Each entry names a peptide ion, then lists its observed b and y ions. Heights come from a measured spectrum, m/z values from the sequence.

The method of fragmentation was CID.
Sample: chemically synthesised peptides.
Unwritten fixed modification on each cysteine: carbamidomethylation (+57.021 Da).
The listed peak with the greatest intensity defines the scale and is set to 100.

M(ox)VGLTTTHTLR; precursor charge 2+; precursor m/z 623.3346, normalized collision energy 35
247.111 <23> <b2>
288.203 <5> <y2>
304.133 <25> <b3>
314.182 <5> <y5++>
389.251 <23> <y3>
415.230 <5> <y7++>
417.217 <11> <b4>
429.213 <4> <b8++>
471.772 <4> <y8++>
500.283 <50> <y9++>
518.264 <9> <b5>
526.310 <21> <y4>
536.279 <7> <b10++>
549.817 <5> <y10++>
627.357 <4> <y5>
720.360 <4> <b7>
728.405 <50> <y6>
829.453 <100> <y7>
857.419 <7> <b8>
942.537 <23> <y8>
958.466 <5> <b9>
999.558 <75> <y9>
1071.550 <9> <b10>
1098.627 <7> <y10>

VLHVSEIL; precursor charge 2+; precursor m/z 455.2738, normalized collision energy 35
132.102 <9> <y1>
245.186 <8> <y2>
350.219 <4> <b3>
389.727 <32> <b7++>
536.319 <2> <b5>
560.329 <2> <y5>
665.362 <21> <b6>
697.388 <1> <y6>
778.446 <100> <b7>

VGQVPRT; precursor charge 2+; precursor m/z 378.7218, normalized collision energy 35
157.097 <6> <b2>
276.167 <3> <y2>
285.156 <49> <b3>
300.677 <38> <y5++>
319.193 <3> <b6++>
329.188 <3> <y6++>
373.219 <100> <y3>
384.224 <5> <b4>
472.288 <43> <y4>
481.277 <7> <b5>
600.346 <11> <y5>
637.378 <2> <b6>
657.368 <18> <y6>

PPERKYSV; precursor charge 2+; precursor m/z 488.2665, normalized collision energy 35
195.113 <1> <b2>
205.118 <3> <y2>
324.155 <4> <b3>
326.692 <2> <y5++>
368.182 <3> <y3>
386.211 <10> <b6++>
391.214 <2> <y6++>
429.727 <23> <b7++>
439.740 <100> <y7++>
480.257 <41> <b4>
608.352 <6> <b5>
652.378 <8> <y5>
771.415 <3> <b6>
781.420 <7> <y6>
878.473 <29> <y7>

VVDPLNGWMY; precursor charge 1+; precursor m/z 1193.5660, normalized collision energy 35
524.308 <3> <b5>
638.351 <11> <b6>
670.265 <6> <y5>
695.372 <9> <b7>
783.349 <1> <y6>
880.402 <67> <y7>
881.452 <98> <b8>
995.429 <64> <y8>
1012.492 <100> <b9>

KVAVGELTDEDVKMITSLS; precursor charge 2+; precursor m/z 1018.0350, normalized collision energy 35
398.276 <6> <b4>
407.214 <2> <y4>
455.298 <4> <b5>
457.253 <8> <b9++>
497.268 <1> <y9++>
520.298 <1> <y5>
561.789 <4> <y10++>
579.288 <20> <b11++>
584.340 <9> <b6>
651.338 <44> <y6>
669.826 <36> <y12++>
692.870 <2> <b13++>
697.424 <13> <b7>
726.369 <2> <y13++>
758.390 <13> <b14++>
779.433 <12> <y7>
790.890 <2> <y14++>
798.472 <15> <b8>
814.932 <25> <b15++>
819.401 <1> <y15++>
865.456 <14> <b16++>
868.935 <9> <y16++>
878.502 <18> <y8>
904.453 <4> <y17++>
908.972 <33> <b17++>
913.499 <43> <b9>
953.988 <12> <y18++>
965.514 <100> <b18++>
993.529 <6> <y9>
1042.542 <10> <b10>
1122.571 <11> <y10>
1157.568 <29> <b11>
1237.598 <6> <y11>
1256.637 <40> <b12>
1338.646 <9> <y12>
1384.732 <15> <b13>
1451.730 <6> <y13>
1515.772 <7> <b14>
1580.772 <2> <y14>
1628.856 <11> <b15>
1637.794 <8> <y15>
1736.862 <3> <y16>
1807.899 <3> <y17>
1906.968 <1> <y18>

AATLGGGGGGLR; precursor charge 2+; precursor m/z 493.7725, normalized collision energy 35
175.119 <4> <y1>
244.129 <11> <b3>
345.224 <6> <y3>
357.213 <19> <b4>
372.212 <4> <y9++>
402.246 <6> <y4>
414.235 <34> <b5>
422.735 <34> <y10++>
458.254 <6> <y11++>
459.267 <11> <y5>
471.256 <15> <b6>
516.289 <15> <y6>
528.278 <4> <b7>
573.310 <38> <y7>
585.299 <4> <b8>
630.332 <100> <y8>
642.321 <2> <b9>
699.342 <2> <b10>
743.416 <15> <y9>
812.426 <4> <b11>
844.464 <4> <y10>

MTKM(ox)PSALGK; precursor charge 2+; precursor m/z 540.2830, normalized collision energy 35
204.134 <3> <y2>
233.095 <2> <b2>
317.218 <2> <y3>
361.190 <9> <b3>
388.255 <2> <y4>
424.239 <30> <y8++>
467.230 <2> <b9++>
475.287 <12> <y5>
508.226 <100> <b4>
572.340 <37> <y6>
692.311 <2> <b6>
719.376 <24> <y7>
763.348 <1> <b7>
847.471 <8> <y8>
876.432 <5> <b8>
933.453 <3> <b9>
948.518 <3> <y9>